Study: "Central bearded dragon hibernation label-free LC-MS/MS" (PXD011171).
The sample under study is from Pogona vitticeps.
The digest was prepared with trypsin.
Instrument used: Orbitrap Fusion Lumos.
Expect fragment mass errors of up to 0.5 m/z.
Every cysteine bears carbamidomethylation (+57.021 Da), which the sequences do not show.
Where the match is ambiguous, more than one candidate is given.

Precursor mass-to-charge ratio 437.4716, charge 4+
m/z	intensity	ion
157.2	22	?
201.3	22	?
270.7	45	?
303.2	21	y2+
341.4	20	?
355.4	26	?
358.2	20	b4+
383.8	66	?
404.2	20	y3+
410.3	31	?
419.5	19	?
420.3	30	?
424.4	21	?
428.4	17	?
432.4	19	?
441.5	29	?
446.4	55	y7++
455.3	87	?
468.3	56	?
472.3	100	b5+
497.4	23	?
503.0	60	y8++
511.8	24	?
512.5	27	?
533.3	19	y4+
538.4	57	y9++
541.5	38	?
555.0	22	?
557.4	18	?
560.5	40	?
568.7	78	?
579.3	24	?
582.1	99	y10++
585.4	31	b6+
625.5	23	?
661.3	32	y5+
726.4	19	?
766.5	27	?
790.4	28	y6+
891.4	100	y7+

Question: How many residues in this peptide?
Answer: The peptide is 16 residues long.

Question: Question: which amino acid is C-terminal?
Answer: That is phenylalanine (F).

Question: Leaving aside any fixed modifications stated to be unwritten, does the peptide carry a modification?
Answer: No, nothing to report.

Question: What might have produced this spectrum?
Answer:
- KGDGNISAITEKETHF | 0.99

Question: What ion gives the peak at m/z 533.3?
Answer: The signal at m/z 533.3 is annotated y4+: the last 4 residues (ETHF), charge 1+.

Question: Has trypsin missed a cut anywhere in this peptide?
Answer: Cleavage was missed after K1 and K12, for a total of 2.